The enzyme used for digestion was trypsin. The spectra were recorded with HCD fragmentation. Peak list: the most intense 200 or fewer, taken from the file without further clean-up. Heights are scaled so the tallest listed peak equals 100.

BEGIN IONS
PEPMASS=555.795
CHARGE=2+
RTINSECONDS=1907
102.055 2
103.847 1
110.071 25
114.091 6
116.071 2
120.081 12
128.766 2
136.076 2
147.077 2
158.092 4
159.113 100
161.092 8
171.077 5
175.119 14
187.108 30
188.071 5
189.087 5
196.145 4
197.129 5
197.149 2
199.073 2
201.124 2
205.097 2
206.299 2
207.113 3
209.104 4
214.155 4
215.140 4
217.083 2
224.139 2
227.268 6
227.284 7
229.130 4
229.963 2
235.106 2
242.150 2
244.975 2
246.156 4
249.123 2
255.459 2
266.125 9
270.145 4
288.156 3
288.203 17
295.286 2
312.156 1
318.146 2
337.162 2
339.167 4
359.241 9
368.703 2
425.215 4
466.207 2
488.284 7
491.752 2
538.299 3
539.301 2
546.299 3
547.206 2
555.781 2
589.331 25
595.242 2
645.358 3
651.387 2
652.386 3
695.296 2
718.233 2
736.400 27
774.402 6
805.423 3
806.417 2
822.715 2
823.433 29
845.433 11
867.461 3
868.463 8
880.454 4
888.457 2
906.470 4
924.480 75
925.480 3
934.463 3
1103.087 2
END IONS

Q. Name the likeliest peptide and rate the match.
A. SVTSFTELAR
Match probability: 99%

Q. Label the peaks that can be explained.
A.
Imm-E 102.06
Imm-F 120.08
y_1-NH3 158.09
a_2 159.11
internal-TS-CO 161.09
internal-TS-H2O 171.08
y_1 175.12
b_2 187.11
internal-TS 189.09
internal-VT 201.12
internal-SF-CO 207.11
y_2-NH3 229.13
internal-SF 235.11
y_2 246.16
internal-FT 249.12
b_3-H2O 270.15
b_3 288.16
y_3 359.24
y_6++ 368.70
y_4 488.28
y_5 589.33
y_6 736.40
y_7-H2O 805.42
y_7 823.43
y_8-H2O 906.47
y_8 924.48
y_8 isotope 925.48

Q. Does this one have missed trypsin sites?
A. None.

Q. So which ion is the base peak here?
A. m/z 159.113 corresponds to a_2, i.e. the first 2 residues (SV), charge 1+, minus CO.